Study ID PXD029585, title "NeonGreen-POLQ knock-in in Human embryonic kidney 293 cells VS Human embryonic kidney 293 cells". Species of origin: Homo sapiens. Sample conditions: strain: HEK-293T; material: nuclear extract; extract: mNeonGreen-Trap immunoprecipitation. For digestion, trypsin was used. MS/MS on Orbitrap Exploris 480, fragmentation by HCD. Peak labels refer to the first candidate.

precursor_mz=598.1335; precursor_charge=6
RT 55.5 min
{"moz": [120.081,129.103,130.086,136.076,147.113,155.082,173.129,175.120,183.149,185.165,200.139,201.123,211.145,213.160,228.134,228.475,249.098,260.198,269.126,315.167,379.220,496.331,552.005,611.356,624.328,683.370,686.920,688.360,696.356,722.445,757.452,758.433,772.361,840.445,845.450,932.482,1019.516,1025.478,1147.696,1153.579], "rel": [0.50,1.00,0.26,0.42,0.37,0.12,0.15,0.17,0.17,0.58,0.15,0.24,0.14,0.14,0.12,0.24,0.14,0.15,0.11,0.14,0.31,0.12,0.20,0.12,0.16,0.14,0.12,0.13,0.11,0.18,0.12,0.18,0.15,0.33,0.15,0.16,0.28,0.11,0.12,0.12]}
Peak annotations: 147.11 y1 +K, 260.20 y2 +I, 496.33 y4 +HV, 611.36 y5 +D, 758.43 y6 +F, 845.45 y7 +S, 932.48 y8 +S, 1019.52 y9 +S, 624.33 y11++ +EV, 688.36 y12++ +K, 213.16 b2 +VL, 772.36 b13++, 129.10 y1-H2O, 130.09 y1-NH3, 185.17 a2, 155.08 int(GP), 200.14 int(VQ-CO), 228.13 int(VQ), 269.13 int(PGN), 315.17 int(KGE), 120.08 immonium F, 136.08 immonium Y
Match: VLQHYQESDKGEELGPGNVQKEVSSSFDHVIK (90%)
Modifications: none
Molecular formula: C156H243N43O54
Precursor mass error: -0.5 ppm
Explained intensity: 64%
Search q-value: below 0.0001
From protein: Mitochondrial carrier homolog 2 (MTCH2, Q9Y6C9)
Organism: Homo sapiens